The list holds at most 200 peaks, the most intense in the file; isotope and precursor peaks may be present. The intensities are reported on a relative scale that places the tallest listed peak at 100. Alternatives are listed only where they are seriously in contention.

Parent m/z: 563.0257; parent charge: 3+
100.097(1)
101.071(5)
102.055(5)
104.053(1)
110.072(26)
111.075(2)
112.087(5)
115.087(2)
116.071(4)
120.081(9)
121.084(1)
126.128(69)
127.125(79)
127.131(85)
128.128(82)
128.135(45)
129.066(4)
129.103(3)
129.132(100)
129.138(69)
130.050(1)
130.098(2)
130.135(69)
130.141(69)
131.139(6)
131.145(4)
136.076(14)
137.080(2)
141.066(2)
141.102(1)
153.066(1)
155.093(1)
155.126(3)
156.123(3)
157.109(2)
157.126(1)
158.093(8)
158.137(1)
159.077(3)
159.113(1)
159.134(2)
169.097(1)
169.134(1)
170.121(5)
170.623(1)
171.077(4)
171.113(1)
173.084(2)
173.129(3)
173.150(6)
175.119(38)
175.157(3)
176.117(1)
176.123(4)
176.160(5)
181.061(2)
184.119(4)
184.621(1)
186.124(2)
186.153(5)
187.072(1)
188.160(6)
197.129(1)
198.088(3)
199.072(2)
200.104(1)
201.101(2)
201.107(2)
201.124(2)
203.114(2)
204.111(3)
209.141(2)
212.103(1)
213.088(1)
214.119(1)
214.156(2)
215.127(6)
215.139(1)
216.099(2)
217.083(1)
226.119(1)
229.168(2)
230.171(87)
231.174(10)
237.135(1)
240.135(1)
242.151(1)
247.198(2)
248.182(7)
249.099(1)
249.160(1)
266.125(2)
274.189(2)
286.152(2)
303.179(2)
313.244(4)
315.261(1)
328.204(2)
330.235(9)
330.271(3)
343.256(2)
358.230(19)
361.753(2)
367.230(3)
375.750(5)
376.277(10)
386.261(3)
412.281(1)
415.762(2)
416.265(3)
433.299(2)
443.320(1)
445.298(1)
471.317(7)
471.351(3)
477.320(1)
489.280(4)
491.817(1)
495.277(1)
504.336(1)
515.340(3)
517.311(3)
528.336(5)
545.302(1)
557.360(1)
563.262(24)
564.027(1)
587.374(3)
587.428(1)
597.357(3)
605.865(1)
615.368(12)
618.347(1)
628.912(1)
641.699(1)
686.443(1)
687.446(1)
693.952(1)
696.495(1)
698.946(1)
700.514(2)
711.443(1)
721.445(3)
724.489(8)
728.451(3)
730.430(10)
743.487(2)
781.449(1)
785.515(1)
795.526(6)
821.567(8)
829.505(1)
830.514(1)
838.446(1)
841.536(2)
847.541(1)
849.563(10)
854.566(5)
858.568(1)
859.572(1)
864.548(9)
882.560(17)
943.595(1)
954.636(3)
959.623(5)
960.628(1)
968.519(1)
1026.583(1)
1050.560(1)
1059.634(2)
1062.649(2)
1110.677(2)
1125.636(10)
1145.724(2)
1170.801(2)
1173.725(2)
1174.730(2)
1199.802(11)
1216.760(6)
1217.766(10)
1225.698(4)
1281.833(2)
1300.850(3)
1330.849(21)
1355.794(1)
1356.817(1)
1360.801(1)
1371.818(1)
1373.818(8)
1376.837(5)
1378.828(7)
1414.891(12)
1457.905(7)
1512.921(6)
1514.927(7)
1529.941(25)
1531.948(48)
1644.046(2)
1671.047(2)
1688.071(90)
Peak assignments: tag reporter at 129.132, cleaved tag at 230.171, tag reporter at 127.131, tag reporter at 128.128, tag reporter at 127.125, tag reporter at 126.128, tag reporter at 129.138, tag reporter at 130.135, tag reporter at 130.141, tag reporter at 128.135, y1 at 175.119, b1 at 358.230, b4 at 615.368, cleaved tag M+1 at 231.174, a1 at 330.235, y1-NH3 at 158.093, b2 at 471.317, y9 at 1216.760, tag reporter at 131.139, immonium Q at 101.071, immonium R-NH3 at 112.087, b3 at 528.336, y6 at 959.623, tag reporter at 131.145, y1 M+1 at 176.123, y4 at 489.280, b4-H2O at 597.357, b5 at 728.451, a4 at 587.374, b6 at 841.536, y2 at 274.189, b8-H2O at 1281.833, y1-H2O at 157.109, a2 at 443.320, y6 M+1 at 960.628, y5-NH3 at 829.505
Interpretation: (tmt)-QLGSILK(tmt)TNVR (99%)
Chemical formula: C69[13C]8H137N19[15N]2O20
Protein: Exportin-1 (XPO1, O14980)
Residues: 687-697
Protein's organism: Homo sapiens
Precursor neutral mass: 1686.055 Da
Stretches of unproven order: T8-N9

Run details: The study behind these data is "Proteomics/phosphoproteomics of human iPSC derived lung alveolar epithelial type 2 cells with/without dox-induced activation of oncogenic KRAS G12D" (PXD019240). The sample comes from Homo sapiens. Experimental condition: strain: iPSC line with NKX2-1 GFP and SFTPC tdTomato reporters; material: iPSC-derived alveolar epithelial type 2 cells; genotype: doxycycline-inducible KRAS G12D in AAVS1; extract: whole proteome; tmt mix: doxycycline vs vehicle. Protease for the digest: trypsin. Instrument of acquisition: Q Exactive HF-X. Processing: isotope clusters collapsed and converted to charge 1; other peaks left as measured.